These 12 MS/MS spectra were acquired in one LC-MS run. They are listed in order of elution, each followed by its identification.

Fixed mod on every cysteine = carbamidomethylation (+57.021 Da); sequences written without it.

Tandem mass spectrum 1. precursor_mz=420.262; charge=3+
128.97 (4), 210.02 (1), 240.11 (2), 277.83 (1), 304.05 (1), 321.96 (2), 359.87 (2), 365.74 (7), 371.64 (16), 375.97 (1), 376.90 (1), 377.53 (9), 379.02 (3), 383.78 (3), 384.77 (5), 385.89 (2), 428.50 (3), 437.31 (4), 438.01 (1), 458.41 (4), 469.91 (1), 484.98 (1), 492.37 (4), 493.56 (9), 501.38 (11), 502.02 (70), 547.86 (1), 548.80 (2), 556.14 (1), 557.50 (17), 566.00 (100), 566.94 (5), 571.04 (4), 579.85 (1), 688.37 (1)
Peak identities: 566.00 -> y9++, 502.02 -> y8++, 371.64 -> b9+++ or y9-H2O+++, 377.53 -> y9+++, 458.41 -> y7++
Shortlist:
#1 KKSARQKKRE | 0.99

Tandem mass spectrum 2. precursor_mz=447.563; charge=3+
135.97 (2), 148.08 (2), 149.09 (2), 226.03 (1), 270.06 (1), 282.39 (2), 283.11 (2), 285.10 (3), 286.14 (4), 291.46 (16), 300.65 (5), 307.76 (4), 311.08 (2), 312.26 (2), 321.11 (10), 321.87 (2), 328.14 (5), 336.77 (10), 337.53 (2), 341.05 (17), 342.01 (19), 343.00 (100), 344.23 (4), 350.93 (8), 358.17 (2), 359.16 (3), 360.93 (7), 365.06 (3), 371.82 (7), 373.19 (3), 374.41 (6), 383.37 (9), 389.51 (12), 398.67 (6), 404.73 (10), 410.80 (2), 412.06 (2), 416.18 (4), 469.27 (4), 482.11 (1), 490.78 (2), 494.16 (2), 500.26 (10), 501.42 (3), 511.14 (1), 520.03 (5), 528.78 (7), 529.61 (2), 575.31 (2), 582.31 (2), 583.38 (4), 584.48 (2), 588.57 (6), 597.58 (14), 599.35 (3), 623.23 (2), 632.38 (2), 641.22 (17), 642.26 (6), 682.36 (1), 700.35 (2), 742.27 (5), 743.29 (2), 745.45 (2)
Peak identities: 342.01 -> b6-H2O++ or b6-NH3++, 641.22 -> y5, 597.58 -> b10++, 321.11 -> y5++, 500.26 -> b4, 371.82 -> y6++, 642.26 -> y5 isotope, 742.27 -> y6, 416.18 -> y3, 599.35 -> b5, 501.42 -> b4 isotope, 148.08 -> y1, 743.29 -> y6 isotope
Shortlist:
#1 RQSKVTPQMHE | 0.99

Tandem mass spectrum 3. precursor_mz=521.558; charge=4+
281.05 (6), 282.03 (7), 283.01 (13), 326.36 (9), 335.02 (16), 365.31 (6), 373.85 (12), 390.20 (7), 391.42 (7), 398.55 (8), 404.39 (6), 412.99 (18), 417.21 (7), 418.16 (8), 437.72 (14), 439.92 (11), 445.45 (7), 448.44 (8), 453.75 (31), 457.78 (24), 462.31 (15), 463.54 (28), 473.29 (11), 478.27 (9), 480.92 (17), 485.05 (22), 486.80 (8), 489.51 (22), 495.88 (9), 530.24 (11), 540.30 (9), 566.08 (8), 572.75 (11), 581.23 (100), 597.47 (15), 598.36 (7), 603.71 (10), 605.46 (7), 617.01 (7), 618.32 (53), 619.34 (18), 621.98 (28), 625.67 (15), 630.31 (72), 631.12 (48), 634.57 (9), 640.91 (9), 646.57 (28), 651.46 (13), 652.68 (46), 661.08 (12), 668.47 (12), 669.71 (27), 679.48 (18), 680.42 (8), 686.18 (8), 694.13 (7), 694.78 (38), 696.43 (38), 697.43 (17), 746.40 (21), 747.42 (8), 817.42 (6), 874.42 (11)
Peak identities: 581.23 -> y11++, 630.31 -> y12++, 618.32 -> y5, 652.68 -> y19+++, 696.43 -> b7, 694.78 -> y13++, 463.54 -> y13+++, 669.71 -> b14++, 746.40 -> y6, 619.34 -> y5 isotope, 679.48 -> b7-NH3, 412.99 -> b8++, 697.43 -> b7 isotope, 597.47 -> b6, 462.31 -> b9++, 373.85 -> y6++, 874.42 -> y8, 530.24 -> y10++, 473.29 -> y9++, 540.30 -> b5, 747.42 -> y6 isotope, 680.42 -> b7-NH3 isotope, 605.46 -> b12++, 598.36 -> b6 isotope, 817.42 -> y7
Shortlist:
#1 KARALGVKVTNAGAKVRSQE | 0.99

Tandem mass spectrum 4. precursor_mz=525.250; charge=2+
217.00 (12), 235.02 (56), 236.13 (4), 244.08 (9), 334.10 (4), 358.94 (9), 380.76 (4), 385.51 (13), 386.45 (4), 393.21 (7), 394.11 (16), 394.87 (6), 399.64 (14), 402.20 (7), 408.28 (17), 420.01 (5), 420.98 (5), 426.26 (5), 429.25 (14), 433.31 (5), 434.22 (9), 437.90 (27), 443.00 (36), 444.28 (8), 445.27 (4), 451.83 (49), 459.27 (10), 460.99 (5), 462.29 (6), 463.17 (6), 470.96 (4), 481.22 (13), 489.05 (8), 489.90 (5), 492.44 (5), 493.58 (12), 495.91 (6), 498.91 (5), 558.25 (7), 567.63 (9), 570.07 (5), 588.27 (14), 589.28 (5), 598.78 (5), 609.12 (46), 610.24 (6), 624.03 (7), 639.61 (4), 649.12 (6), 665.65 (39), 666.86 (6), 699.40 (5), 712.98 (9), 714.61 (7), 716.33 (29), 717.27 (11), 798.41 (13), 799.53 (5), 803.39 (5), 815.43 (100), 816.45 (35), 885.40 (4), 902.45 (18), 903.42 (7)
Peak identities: 815.43 -> b7, 235.02 -> y2, 451.83 -> b8++, 816.45 -> b7 isotope, 716.33 -> b6, 902.45 -> b8, 588.27 -> b5, 798.41 -> b7-NH3, 217.00 -> y2-H2O, 717.27 -> b6 isotope, 459.27 -> b4, 444.28 -> y4-H2O, 903.42 -> b8 isotope, 462.29 -> y4, 699.40 -> b6-NH3, 799.53 -> b7-NH3 isotope, 589.28 -> b5 isotope, 334.10 -> y3, 885.40 -> b8-NH3
Shortlist:
#1 CGKIEQVSE | 0.99

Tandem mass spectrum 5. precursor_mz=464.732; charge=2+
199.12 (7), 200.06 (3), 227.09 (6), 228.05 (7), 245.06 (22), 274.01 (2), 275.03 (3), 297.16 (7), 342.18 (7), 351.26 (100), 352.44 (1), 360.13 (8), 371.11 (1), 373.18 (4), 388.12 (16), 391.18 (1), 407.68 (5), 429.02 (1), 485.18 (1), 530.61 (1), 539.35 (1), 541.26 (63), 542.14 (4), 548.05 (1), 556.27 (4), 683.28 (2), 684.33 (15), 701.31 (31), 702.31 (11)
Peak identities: 351.26 -> y6++, 541.26 -> y5, 701.31 -> y6, 245.06 -> y2, 388.12 -> b4, 684.33 -> b7, 702.31 -> y6 isotope, 360.13 -> a4, 342.18 -> y6-H2O++, 227.09 -> y2-H2O, 407.68 -> y7++, 542.14 -> y5 isotope, 373.18 -> y3, 556.27 -> b6, 683.28 -> y6-H2O, 485.18 -> b5
Shortlist:
#1 GGICPAKPE | 0.99

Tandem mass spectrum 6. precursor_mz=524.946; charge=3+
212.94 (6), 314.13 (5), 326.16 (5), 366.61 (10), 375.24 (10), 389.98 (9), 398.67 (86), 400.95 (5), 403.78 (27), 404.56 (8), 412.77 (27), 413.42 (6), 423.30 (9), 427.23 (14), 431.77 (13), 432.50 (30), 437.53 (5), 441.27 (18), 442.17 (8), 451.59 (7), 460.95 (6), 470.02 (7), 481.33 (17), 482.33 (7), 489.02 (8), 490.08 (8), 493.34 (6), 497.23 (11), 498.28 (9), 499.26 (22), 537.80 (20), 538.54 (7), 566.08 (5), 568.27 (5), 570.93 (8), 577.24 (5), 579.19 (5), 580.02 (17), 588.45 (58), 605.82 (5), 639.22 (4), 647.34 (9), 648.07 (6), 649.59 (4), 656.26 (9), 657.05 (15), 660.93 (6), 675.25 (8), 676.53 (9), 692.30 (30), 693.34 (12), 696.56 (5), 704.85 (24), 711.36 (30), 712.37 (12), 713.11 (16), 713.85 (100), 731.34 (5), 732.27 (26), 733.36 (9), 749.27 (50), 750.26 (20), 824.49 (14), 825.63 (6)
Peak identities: 713.85 -> b15++, 588.45 -> y12++, 749.27 -> y8, 692.30 -> y7, 711.36 -> b7, 403.78 -> b8-H2O++, 412.77 -> b8++, 732.27 -> y8-NH3, 499.26 -> b5, 537.80 -> y11++, 750.26 -> y8 isotope, 441.27 -> b9++, 481.33 -> b5-H2O, 824.49 -> b8, 431.77 -> y9++, 712.37 -> b7 isotope, 375.24 -> y8++, 656.26 -> b14++, 733.36 -> y8-NH3 isotope, 647.34 -> b14-H2O++, 675.25 -> y7-NH3, 825.63 -> b8 isotope, 605.82 -> b13++, 731.34 -> y8-H2O
Shortlist:
#1 GKVLTPDLGGKSGTNE | 0.99

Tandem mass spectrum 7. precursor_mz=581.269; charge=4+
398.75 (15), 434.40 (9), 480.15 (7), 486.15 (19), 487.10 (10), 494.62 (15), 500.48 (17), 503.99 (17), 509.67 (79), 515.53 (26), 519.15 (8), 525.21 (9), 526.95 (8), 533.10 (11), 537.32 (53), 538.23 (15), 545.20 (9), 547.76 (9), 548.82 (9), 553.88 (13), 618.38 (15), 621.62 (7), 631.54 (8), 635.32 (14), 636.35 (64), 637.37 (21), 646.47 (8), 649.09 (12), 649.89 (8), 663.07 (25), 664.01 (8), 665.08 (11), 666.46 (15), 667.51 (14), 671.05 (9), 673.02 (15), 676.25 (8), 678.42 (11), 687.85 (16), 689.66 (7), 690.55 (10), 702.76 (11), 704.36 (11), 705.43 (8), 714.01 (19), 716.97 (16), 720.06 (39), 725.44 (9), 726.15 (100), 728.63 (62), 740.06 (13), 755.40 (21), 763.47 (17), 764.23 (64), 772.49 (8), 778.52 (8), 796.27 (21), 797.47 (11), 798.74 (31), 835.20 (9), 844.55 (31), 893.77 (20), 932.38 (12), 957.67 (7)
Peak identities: 726.15 -> y19+++ or b19+++, 509.67 -> b14+++, 764.23 -> b14++, 636.35 -> y5, 728.63 -> b13++, 537.32 -> y4, 637.37 -> y5 isotope, 796.27 -> y6, 893.77 -> b16++, 538.23 -> y4 isotope, 797.47 -> y6 isotope, 671.05 -> b12++, 519.15 -> y4-H2O, 957.67 -> b17++
Shortlist:
#1 FDNFAKGTKSMLDACVKTCE | 0.99

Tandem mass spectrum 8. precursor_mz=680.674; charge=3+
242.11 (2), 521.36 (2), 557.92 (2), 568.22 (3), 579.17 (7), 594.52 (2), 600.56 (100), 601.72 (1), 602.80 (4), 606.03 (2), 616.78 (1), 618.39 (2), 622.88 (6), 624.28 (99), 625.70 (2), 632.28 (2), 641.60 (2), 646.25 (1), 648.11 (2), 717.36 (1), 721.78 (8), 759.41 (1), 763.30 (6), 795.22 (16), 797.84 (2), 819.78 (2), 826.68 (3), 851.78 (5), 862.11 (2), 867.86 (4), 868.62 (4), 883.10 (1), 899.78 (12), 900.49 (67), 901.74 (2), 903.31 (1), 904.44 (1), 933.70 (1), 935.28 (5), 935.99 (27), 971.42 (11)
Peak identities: 600.56 -> y15+++, 624.28 -> y16+++, 795.22 -> y13++, 899.78 -> y15++, 971.42 -> y17++, 721.78 -> y12++, 935.28 -> y16++, 851.78 -> y14++, 826.68 -> b15++
Shortlist:
#1 VAAPIM(ox)CAGITCYRALKE | 0.90

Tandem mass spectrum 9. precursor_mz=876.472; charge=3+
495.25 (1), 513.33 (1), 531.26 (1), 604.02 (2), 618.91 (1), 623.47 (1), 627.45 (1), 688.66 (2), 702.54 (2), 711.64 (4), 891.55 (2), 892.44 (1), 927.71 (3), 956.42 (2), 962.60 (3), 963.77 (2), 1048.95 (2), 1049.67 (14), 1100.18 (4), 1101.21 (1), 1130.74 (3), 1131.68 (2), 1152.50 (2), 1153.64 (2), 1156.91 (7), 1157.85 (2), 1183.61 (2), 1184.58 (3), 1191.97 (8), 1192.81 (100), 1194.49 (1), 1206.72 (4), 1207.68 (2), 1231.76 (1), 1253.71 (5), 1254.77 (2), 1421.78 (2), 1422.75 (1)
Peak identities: 1156.91 -> b22++, 1253.71 -> b12, 711.64 -> b14++, 1206.72 -> y11, 1254.77 -> b12 isotope, 1421.78 -> b14, 1207.68 -> y11 isotope, 1152.50 -> b11, 1422.75 -> b14 isotope, 531.26 -> b5
Shortlist:
#1 NSDLTPARTPVTPAPLEKPVNLAPE | 0.90

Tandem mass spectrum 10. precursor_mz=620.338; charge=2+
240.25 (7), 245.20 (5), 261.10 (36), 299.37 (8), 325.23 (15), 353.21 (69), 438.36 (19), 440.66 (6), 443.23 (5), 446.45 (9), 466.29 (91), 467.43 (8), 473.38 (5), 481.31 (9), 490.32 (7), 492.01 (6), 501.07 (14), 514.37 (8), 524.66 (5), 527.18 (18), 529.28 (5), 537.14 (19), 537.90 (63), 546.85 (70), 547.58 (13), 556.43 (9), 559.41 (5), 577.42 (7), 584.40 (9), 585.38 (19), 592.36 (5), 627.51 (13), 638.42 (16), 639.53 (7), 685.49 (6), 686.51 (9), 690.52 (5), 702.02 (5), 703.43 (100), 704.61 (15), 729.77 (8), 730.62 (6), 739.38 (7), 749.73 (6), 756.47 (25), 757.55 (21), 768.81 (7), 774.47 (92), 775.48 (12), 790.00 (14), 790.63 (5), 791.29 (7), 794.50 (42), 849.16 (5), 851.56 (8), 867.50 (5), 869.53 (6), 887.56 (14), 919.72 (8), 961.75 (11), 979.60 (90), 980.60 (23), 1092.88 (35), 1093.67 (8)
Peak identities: 703.43 -> y6, 774.47 -> y7, 466.29 -> b4, 979.60 -> b9, 546.85 -> b10++, 353.21 -> b3, 794.50 -> b7, 261.10 -> y2, 756.47 -> y7-H2O, 980.60 -> b9 isotope, 438.36 -> a4, 585.38 -> y5-NH3, 638.42 -> b6, 704.61 -> y6 isotope, 325.23 -> a3, 501.07 -> y9++, 887.56 -> y8, 775.48 -> y7 isotope, 446.45 -> y4, 584.40 -> y5-H2O, 851.56 -> b8, 467.43 -> b4 isotope, 240.25 -> b2, 639.53 -> b6 isotope, 869.53 -> y8-H2O, 685.49 -> y6-H2O
Shortlist:
#1 (pyro)-QQLLATRGQLE | 0.99

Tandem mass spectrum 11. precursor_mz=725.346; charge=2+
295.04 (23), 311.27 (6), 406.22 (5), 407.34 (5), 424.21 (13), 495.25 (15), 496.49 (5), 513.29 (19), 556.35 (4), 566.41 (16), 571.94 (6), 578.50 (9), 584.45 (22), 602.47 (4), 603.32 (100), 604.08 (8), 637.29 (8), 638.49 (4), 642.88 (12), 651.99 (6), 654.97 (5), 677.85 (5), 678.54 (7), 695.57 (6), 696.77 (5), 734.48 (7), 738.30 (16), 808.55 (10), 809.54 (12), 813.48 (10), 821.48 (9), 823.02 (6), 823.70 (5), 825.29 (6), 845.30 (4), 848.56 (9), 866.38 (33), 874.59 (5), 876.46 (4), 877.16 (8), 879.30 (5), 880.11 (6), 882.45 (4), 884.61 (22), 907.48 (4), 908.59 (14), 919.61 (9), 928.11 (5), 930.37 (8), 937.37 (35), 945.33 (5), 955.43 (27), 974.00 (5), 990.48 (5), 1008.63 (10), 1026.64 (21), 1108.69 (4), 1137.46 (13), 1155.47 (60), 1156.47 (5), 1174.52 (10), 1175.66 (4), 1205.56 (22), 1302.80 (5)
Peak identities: 1155.47 -> b12, 937.37 -> y9, 866.38 -> y8, 955.43 -> b10, 295.04 -> y2, 884.61 -> b9, 584.45 -> b6, 1026.64 -> b11, 513.29 -> b5, 566.41 -> y5 or b6-H2O, 738.30 -> y7, 495.25 -> y4 or b5-H2O, 1137.46 -> b12-H2O, 424.21 -> y3 or b4-H2O, 1008.63 -> y10 or b11-H2O, 813.48 -> b8, 848.56 -> y8-H2O, 637.29 -> y6, 311.27 -> b3-H2O, 1156.47 -> b12 isotope, 406.22 -> y3-H2O, 990.48 -> y10-H2O, 556.35 -> a6
Shortlist:
#1 EAQLAAQTAAAEFE | 0.99

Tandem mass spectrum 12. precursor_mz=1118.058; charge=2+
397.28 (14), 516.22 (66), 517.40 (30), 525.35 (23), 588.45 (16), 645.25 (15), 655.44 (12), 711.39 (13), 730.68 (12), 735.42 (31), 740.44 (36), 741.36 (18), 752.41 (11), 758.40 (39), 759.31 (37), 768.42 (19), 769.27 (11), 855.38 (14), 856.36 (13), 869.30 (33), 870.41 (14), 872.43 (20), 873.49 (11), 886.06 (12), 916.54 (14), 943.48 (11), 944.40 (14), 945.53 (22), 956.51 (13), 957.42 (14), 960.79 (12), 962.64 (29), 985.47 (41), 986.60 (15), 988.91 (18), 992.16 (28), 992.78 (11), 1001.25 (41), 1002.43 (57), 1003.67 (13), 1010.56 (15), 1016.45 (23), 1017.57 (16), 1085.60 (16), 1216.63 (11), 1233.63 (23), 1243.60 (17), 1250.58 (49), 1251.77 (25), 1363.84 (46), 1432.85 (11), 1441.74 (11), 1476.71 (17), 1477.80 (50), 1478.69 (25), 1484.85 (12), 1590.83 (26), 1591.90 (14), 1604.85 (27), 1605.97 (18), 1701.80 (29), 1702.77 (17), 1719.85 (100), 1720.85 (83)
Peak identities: 1719.85 -> b14, 1720.85 -> b14 isotope, 516.22 -> y5, 1002.43 -> y9, 1477.80 -> y13, 1250.58 -> y11, 1363.84 -> y12, 1001.25 -> b17++ or y17-H2O++, 985.47 -> b8, 758.40 -> b6, 740.44 -> b6-H2O, 517.40 -> y5 isotope, 1701.80 -> b14-H2O, 1604.85 -> b13, 1590.83 -> y14, 1478.69 -> y13 isotope, 1251.77 -> y11 isotope, 1233.63 -> b10, 945.53 -> y8, 872.43 -> b7, 1605.97 -> b13 isotope, 1702.77 -> b14-H2O isotope, 1476.71 -> b12, 645.25 -> b5, 986.60 -> b8 isotope, 1591.90 -> y14 isotope, 855.38 -> b7-NH3, 873.49 -> b7 isotope, 1216.63 -> b10-NH3
Shortlist:
#1 SEWNKLNLFTGWKDPALSE | 0.99

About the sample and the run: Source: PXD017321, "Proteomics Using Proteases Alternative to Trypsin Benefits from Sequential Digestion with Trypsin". The sample analysed here came from Schizosaccharomyces pombe OY26. Instrument: LTQ Orbitrap Elite; fragmentation: CID. Fragment tolerance: 0.5 m/z.